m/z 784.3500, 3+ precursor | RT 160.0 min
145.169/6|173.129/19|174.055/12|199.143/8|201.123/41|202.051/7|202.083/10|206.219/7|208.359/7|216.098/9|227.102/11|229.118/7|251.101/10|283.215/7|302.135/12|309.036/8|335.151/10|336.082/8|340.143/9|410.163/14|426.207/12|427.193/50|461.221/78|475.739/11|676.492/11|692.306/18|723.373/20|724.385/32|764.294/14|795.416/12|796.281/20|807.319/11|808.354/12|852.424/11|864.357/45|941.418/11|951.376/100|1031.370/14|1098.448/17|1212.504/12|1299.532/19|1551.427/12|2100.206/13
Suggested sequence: PGSNAPVGGNVTSNFSGDDLEC[Carbamidomethyl]R isolated at M+1 - 90%
Modified residues: carbamidomethylation on C22; Calculated monoisotopic mass: 2349.0292 Da; Cleavages seen: 9 of 22; From protein: Cancer/testis antigen family 45 member A10 (CT45A10, P0DMU9); Position in protein: 88-110; Species: Homo sapiens; Observed mass: 2350.028 Da (M+1 peak); Residues whose order the peaks leave open: P1-A5, P6-T12, D19-E21, C22-R23
Ions assigned:
335.151  y2
410.163  b5-17
427.193  b5
692.306  y5
807.319  y6
864.357  y7
951.376  y8
1098.448  y9
1212.504  y10
1299.532  y11

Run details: Species: Homo sapiens. The sample: strain: U2OS; material: whole cell lysate; method: SILAC (light vs heavy arginine), Q Exactive Top10 DDA. The proteins had been digested by trypsin. The peptide ions were fragmented by HCD.